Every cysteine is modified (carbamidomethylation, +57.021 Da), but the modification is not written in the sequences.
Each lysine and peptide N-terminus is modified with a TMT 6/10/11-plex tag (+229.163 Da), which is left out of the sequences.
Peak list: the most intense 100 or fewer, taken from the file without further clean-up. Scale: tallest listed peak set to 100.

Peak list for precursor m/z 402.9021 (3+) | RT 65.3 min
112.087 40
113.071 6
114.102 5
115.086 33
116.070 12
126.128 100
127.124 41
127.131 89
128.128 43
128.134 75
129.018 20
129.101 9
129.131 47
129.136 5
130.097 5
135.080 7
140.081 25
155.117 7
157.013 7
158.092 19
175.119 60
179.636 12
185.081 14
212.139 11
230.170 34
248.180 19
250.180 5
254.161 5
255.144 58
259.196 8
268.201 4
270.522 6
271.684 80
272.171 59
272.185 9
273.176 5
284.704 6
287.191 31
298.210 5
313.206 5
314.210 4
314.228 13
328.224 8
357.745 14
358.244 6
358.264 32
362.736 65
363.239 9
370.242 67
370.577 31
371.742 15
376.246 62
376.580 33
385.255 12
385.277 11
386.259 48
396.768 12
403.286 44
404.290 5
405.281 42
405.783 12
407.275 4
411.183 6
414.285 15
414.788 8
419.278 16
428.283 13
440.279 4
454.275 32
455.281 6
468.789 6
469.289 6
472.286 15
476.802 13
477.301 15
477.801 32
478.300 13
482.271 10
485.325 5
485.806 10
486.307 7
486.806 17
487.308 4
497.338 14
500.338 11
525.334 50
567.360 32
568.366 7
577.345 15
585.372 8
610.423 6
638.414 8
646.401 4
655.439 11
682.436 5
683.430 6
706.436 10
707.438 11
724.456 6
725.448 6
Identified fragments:
ion	m/z
y(1)	175.119
y(2)	272.171
y(3)	385.255
b(1)	287.191
b(2)	386.259
b(3)++	271.684
b(4)	655.439
b(4)++	328.224
y(1)-NH3	158.092
y(2)-H2O	254.161
y(2)-NH3	255.144
y(4)-H3PO4	454.275
y(5)-H3PO4	567.360
b(3)-NH3	525.334
b(4)-NH3	638.414
b(5)-H3PO4++	362.736
b(6)-H3PO4++	419.278
a(1)	259.196
a(2)	358.264
precursor-H3PO4+++	370.242
immonium R-NH3	112.087
cleaved tag	230.170
tag reporter	126.128
tag reporter	127.124
tag reporter	127.131
tag reporter	128.128
tag reporter	128.134
tag reporter	129.131
tag reporter	129.136
b(3)++ iso1	272.185
y(2) iso1	273.176
b(5)-H3PO4++ iso1	363.239
precursor-H3PO4+++ iso1	370.577
y(4)-H3PO4 iso1	455.281
y(5)-H3PO4 iso1	568.366
Possible identities:
- GVRLS(ph)LPR, probability 0.99
Modifications: phosphorylation on S5; Theoretical neutral mass: 1205.6848 Da; Species: Homo sapiens

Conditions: Sample: Homo sapiens. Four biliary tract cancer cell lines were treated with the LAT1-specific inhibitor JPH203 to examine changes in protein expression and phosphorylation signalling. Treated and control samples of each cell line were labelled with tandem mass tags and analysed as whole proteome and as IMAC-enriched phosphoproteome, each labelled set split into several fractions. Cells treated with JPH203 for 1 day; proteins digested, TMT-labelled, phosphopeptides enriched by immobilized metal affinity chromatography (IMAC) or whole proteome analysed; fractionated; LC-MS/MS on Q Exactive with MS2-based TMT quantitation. Recorded for this sample: strain: HuCCT1; material: biliary tract cancer cells; extract: IMAC phosphopeptide enrichment. Protease used: trypsin. Which instrument? Q Exactive.